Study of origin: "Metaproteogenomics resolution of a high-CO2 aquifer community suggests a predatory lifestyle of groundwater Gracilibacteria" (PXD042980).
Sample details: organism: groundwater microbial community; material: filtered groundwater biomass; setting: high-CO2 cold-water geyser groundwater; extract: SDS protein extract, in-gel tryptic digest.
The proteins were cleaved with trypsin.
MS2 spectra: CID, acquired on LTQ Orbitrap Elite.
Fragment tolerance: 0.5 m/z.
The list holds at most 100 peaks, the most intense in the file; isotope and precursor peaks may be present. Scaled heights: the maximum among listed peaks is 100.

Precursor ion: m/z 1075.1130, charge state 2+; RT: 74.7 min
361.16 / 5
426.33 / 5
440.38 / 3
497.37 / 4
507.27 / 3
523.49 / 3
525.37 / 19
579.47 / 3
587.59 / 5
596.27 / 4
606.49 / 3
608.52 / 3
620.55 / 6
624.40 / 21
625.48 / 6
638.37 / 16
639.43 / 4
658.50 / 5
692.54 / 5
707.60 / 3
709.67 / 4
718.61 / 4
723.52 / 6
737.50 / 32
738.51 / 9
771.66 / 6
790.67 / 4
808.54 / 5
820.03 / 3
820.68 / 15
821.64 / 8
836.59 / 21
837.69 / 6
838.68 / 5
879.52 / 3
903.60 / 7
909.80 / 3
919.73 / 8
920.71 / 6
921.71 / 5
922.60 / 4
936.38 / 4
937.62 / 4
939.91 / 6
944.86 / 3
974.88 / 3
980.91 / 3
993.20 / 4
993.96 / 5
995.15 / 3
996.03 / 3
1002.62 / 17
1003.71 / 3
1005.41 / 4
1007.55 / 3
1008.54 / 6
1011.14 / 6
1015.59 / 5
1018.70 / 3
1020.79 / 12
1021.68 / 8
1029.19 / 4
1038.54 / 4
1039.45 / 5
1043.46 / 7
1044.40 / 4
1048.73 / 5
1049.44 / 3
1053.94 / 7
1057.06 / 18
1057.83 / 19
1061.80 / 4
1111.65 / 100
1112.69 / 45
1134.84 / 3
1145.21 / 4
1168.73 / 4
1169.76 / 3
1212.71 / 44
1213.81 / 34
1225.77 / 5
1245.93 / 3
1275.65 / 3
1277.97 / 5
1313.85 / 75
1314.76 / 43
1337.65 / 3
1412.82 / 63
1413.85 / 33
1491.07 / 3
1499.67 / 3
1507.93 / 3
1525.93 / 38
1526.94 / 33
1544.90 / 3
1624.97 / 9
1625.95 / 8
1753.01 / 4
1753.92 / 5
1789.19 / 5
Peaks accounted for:
* 361.16 = y3 +DAR
* 658.50 = y6 +ALI
* 771.66 = y7 +I
* 1111.65 = y10 +PQD
* 1212.71 = y11 +T
* 1313.85 = y12 +T
* 1412.82 = y13 +V
* 1525.93 = y14 +I
* 1624.97 = y15 +V
* 1753.01 = y17 +GA
* 525.37 = b6
* 624.40 = b7 +V
* 737.50 = b8 +I
* 836.59 = b9 +V
* 937.62 = b10 +T
* 1789.19 = b18
* 1507.93 = y14-18
* 507.27 = b6-18
* 606.49 = b7-18
* 919.73 = b10-18
* 1020.79 = b11-18
* 1544.90 = b16-18
* 426.33 = a5
* 497.37 = a6
* 808.54 = a9
* 625.48 = b7 iso1
* 738.51 = b8 iso1
* 837.69 = b9 iso1
* 920.71 = b10-18 iso1
* 1021.68 = b11-18 iso1
* 1112.69 = y10 iso1
* 1213.81 = y11 iso1
* 1314.76 = y12 iso1
* 1413.85 = y13 iso1
* 1526.94 = y14 iso1
* 1625.95 = y15 iso1
* 1753.92 = y17 iso1
Ranking: {"VPVTGAVIVTTPQDIALIDAR": "50%", "VPVTGAVIVTTPQDIALLDAR": "50%"}
I/L variants: identical fragment masses.